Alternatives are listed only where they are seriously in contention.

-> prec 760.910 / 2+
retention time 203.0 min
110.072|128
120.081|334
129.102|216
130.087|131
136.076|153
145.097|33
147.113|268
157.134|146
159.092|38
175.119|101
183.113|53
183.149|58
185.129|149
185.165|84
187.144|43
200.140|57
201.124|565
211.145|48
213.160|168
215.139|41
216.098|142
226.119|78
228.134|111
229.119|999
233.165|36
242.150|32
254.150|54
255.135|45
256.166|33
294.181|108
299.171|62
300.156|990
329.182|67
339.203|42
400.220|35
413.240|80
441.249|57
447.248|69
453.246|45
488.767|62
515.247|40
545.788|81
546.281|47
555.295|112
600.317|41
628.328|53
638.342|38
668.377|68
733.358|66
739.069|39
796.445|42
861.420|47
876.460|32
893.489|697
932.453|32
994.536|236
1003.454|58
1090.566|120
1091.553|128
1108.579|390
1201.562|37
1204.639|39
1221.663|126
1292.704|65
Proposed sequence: DLALNTPQLNFFK
Est. probability: 99%
Modified residues: none
Chemical formula: C71H109N17O20
Monoisotopic mass: 1519.8035 Da
Matched intensity: 83%
Cleavages seen: 10 of 12
Assigned peaks: 120.081 = immonium F | 129.102 = y1-H2O | 130.087 = y1-NH3 | 147.113 = y1 | 157.134 = internal LA-CO | 185.129 = internal LA | 200.140 = internal LN-CO | 201.124 = a2 | 216.098 = internal NT | 226.119 = internal PQ | 228.134 = internal LN | 229.119 = b2 | 242.150 = internal QL | 294.181 = y2 | 299.171 = internal ALN | 300.156 = b3 | 329.182 = internal LNT | 339.203 = internal PQL | 400.220 = internal ALNT | 413.240 = b4 | 441.249 = y3 | 447.248 = y7^2 | 453.246 = internal PQLN | 488.767 = y8-H2O^2 | 545.788 = y9-H2O^2 | 546.281 = y9-NH3^2 | 555.295 = y4 | 600.317 = internal PQLNF | 628.328 = b6 | 638.342 = y11-NH3^2 | 668.377 = y5 | 876.460 = y7-NH3 | 893.489 = y7 | 994.536 = y8 | 1090.566 = y9-H2O | 1091.553 = y9-NH3 | 1108.579 = y9 | 1204.639 = y10-NH3 | 1221.663 = y10 | 1292.704 = y11

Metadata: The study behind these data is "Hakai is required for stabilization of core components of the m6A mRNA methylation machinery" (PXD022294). The sample derives from Drosophila melanogaster. Sample conditions: strain: S2R+; material: cells; genotype: control knockdown (lacZ dsRNA). Digested with trypsin. Spectra were acquired by HCD fragmentation; the instrument was Q Exactive Plus.